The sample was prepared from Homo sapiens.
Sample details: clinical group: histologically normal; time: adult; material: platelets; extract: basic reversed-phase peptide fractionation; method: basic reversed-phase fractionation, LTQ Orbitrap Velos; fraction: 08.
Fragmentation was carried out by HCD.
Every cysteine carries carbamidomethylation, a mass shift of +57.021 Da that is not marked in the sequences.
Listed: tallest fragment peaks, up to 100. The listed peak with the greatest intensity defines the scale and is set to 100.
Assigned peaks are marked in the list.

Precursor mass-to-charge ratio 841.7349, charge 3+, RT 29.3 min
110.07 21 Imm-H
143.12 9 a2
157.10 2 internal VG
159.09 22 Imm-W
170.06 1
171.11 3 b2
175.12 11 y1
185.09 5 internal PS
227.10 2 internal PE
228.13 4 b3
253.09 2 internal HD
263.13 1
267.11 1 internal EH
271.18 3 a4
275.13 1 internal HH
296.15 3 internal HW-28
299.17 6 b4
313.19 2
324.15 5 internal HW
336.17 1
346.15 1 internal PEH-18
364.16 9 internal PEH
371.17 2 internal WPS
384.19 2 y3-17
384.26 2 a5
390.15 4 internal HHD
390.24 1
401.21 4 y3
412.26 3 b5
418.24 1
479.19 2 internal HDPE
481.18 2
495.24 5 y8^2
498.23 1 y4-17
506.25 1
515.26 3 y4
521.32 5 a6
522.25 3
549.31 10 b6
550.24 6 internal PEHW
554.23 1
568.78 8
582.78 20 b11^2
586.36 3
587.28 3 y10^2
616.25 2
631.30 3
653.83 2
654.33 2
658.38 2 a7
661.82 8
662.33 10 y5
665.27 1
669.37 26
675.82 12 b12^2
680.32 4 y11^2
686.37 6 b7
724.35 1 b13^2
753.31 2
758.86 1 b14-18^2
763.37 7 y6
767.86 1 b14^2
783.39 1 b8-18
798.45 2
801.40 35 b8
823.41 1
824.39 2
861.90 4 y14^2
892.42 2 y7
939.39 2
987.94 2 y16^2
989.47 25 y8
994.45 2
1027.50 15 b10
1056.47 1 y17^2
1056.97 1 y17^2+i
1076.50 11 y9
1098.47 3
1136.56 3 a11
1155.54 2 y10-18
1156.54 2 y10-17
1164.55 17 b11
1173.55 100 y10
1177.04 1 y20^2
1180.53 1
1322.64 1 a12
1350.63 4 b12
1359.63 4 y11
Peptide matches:
1. AVGALHHDPEHWPSPETFNPER (0.99)
Mods: none
Calculated monoisotopic mass: 2522.1727 Da
Bond coverage: 18 of 21
Species: Homo sapiens
Measured neutral mass: 2522.183 Da